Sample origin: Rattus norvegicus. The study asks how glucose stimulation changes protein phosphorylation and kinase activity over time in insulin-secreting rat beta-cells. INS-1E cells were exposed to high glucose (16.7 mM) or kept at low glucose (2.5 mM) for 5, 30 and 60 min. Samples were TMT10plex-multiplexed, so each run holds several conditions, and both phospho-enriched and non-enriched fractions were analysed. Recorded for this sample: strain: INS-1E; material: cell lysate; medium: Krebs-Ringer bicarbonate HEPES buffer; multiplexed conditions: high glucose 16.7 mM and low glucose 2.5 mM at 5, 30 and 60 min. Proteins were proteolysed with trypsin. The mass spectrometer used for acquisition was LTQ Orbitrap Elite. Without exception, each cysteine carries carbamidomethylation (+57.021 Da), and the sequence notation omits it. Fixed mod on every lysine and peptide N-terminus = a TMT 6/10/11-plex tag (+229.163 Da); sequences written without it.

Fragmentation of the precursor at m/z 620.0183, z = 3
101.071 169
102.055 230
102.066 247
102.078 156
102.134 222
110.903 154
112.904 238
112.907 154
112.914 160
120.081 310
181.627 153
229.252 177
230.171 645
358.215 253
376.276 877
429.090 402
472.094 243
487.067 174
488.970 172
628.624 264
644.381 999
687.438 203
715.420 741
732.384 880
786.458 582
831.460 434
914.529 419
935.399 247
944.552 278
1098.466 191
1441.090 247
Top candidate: SVLDAAQIVGLNCLR 0.90
Modified residues: only the fixed ones; Formula: C77[13C]4H141N22[15N]O24S; Calculated monoisotopic mass: 1857.0345 Da; Backbone bonds with an ion: 6 of 14; Source protein: Heat shock protein 105 kDa (Hsph1, Q66HA8); Organism: Rattus norvegicus
Matched peaks:
101.071 169 Imm-Q
102.055 230 n/a
102.066 247 n/a
102.078 156 n/a
102.134 222 n/a
110.903 154 n/a
112.904 238 n/a
112.907 154 n/a
112.914 160 n/a
120.081 310 n/a
181.627 153 n/a
229.252 177 n/a
230.171 645 intact tag
358.215 253 n/a
376.276 877 n/a
429.090 402 n/a
472.094 243 n/a
487.067 174 n/a
488.970 172 n/a
628.624 264 n/a
644.381 999 b4
687.438 203 n/a
715.420 741 b5
732.384 880 y6
786.458 582 b6
831.460 434 y7
914.529 419 b7
935.399 247 n/a
944.552 278 y8
1098.466 191 n/a
1441.090 247 n/a